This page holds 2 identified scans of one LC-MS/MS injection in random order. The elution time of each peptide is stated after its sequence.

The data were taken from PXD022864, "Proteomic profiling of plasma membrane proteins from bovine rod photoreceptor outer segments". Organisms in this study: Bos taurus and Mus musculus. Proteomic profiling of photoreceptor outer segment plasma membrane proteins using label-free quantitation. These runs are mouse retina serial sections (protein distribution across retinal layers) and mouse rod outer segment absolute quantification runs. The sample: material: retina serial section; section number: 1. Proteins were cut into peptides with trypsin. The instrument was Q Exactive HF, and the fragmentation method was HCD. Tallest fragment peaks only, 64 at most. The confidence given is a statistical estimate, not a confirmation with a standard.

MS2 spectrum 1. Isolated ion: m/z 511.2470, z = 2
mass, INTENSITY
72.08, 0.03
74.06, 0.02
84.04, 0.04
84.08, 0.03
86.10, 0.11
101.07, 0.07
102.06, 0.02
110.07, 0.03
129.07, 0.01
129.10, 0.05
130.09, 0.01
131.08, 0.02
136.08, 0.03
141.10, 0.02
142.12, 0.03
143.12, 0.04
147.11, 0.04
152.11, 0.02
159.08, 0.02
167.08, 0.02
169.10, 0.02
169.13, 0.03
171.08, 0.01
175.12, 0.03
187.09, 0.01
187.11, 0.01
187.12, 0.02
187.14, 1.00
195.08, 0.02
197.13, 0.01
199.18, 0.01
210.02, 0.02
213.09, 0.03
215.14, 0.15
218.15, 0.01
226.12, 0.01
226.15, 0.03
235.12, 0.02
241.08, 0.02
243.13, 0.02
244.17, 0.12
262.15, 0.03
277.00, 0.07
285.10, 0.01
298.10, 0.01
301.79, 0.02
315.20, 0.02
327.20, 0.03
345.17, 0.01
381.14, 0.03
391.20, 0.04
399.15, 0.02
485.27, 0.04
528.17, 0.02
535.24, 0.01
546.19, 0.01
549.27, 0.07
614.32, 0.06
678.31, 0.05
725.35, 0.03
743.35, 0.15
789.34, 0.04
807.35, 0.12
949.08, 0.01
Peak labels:
a2 187.14
y7-CH4SO 743.35
b2 215.14
y2 244.17
y7 807.35
immonium L/I 86.10
y5 549.27
y6-CH4SO 614.32
y1-H2O 129.10
y6 678.31
y1 147.11
immonium E-H2O 84.04
y3 391.20
y5-CH4SO 485.27
y7-H2O 789.34
y3-CH4SO 327.20
y2-H2O 226.15
immonium K-NH3 84.08
immonium E 102.06
int. GT 159.08
int. IE 243.13
a1 74.06
int. GT-CO 131.08
y1-NH3 130.09
b2-H2O 197.13
Best match: TIEEGTM(+15.99)PK, very strong, 99%
tR = 29.5 min

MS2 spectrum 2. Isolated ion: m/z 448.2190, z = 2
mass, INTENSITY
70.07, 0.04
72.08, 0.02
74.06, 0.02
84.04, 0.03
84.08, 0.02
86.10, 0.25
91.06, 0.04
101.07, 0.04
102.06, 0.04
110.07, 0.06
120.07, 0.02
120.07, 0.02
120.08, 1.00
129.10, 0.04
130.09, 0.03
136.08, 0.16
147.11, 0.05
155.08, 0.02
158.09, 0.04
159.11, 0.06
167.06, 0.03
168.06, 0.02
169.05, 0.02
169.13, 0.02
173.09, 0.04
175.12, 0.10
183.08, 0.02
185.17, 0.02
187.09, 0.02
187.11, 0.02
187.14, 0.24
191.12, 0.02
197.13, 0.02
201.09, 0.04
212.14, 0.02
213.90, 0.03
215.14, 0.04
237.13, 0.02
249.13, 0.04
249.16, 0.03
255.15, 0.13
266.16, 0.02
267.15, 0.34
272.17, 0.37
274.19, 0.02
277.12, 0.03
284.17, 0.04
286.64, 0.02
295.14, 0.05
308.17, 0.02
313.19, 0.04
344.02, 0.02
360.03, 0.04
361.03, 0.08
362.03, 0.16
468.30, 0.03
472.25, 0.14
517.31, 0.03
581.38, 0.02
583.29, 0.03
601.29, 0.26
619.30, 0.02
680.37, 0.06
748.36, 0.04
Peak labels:
immonium F 120.08
y2 272.17
a2 267.15
y5 601.29
y4 472.25
y2-NH3 255.15
y1 175.12
b2 295.14
int. EA 201.09
y6 748.36
immonium P 70.07
immonium E 102.06
y1-NH3 158.09
int. FE-CO 249.13
int. EA-CO 173.09
y5-H2O 583.29
immonium E-H2O 84.04
int. FE 277.12
int. EA-H2O 183.08
Best match: FFEAEPR, very strong, 98%
tR = 42.8 min